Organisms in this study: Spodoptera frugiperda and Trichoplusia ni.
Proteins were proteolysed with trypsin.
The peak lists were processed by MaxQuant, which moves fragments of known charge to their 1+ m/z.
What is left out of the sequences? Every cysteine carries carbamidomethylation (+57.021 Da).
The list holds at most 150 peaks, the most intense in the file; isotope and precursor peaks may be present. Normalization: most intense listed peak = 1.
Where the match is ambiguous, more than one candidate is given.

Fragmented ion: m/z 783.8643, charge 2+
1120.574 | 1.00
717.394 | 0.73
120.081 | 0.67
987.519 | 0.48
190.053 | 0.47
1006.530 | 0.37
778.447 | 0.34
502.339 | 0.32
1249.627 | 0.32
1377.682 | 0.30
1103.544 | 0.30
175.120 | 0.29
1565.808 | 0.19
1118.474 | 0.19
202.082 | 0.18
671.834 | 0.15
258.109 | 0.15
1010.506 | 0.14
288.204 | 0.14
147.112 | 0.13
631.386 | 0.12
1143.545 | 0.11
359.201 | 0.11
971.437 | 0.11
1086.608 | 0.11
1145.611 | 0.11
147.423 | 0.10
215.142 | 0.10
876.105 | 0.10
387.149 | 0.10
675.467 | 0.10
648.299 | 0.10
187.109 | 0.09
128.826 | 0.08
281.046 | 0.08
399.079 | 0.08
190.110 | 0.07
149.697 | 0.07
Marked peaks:
imm. F: 120.081
y(1): 175.120
b(1): 190.053
int TI: 215.142
int QE: 258.109
y(2): 288.204
y(4): 502.339
y(5): 631.386
y(6): 778.447
y(8): 1006.530
y(9)-NH3: 1103.544
y(9): 1120.574
y(10): 1249.627
y(11): 1377.682
ID: [+42.0106]-M[+15.9949]QENNNFETIIR
Conf.: 99%
Alternatives: -
Molecular formula: C65H103N19O24S | Intensity explained: 57% | Protein: Uncharacterized protein LOC113493940 isoform X1 (LOC113493940, A0A7E5VHI2) | Species: Trichoplusia ni | Observed mass: 1565.714 Da